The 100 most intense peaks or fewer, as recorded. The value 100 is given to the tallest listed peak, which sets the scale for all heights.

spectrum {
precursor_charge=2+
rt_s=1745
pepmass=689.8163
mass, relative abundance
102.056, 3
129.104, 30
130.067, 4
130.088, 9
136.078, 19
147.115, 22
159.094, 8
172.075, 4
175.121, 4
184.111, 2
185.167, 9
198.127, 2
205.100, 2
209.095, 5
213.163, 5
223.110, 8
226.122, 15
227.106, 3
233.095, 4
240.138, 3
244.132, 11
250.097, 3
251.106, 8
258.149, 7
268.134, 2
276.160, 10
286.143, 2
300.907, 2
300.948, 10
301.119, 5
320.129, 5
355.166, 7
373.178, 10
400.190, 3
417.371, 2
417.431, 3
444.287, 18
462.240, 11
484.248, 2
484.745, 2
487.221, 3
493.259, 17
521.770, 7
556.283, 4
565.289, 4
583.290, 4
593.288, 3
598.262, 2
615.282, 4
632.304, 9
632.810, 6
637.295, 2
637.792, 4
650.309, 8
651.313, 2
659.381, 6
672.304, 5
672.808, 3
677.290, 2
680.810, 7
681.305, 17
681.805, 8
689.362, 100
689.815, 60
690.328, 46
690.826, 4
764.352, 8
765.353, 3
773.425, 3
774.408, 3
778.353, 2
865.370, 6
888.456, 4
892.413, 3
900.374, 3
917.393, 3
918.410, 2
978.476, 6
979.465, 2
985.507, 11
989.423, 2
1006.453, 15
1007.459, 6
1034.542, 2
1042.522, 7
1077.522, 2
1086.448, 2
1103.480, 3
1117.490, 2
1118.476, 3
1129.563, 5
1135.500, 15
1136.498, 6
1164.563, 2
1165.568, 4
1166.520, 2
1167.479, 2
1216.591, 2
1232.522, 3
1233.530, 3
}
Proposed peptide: DKENQNGMWEK (very high, 99%)
Modifications: none
Error: +14.3 ppm
Cleavages seen: 10 of 10
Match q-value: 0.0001
From protein: Allantoinase (allB, A0AAW9JXF0)
Position in protein: 297-307
Taxon: Carnobacterium maltaromaticum
Peak labels:
- 102.056: imm. E
- 129.104: y1-H2O
- 130.088: y1-NH3
- 147.115: y1
- 159.094: imm. W
- 172.075: internal-NG
- 226.122: b2-H2O
- 227.106: b2-NH3
- 244.132: b2
- 258.149: y2-H2O
- 276.160: y2
- 355.166: b3-H2O
- 373.178: b3
- 462.240: y3
- 487.221: b4
- 593.288: y4
- 598.262: b5-NH3
- 615.282: b5
- 632.304: y10++
- 632.810: y10++ 13C
- 650.309: y5
- 651.313: y5 13C
- 680.810: prec-H2O++
- 681.305: prec-NH3++
- 681.805: prec-NH3++ 13C
- 689.815: prec++
- 764.352: y6
- 765.353: y6 13C
- 892.413: y7
- 900.374: b8-NH3
- 917.393: b8
- 989.423: y8-NH3
- 1006.453: y8
- 1007.459: y8 13C
- 1086.448: b9-NH3
- 1103.480: b9
- 1117.490: y9-H2O
- 1118.476: y9-NH3
- 1135.500: y9
- 1136.498: y9 13C
- 1232.522: b10
- 1233.530: b10 13C

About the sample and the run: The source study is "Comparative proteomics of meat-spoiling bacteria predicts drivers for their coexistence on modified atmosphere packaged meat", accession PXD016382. Experimental condition: material: bacterial cells; medium: meat simulation medium; time: exponential growth phase. Digestion was done with trypsin. The peptide ions were fragmented by HCD; the mass spectrometer was Q Exactive HF-X.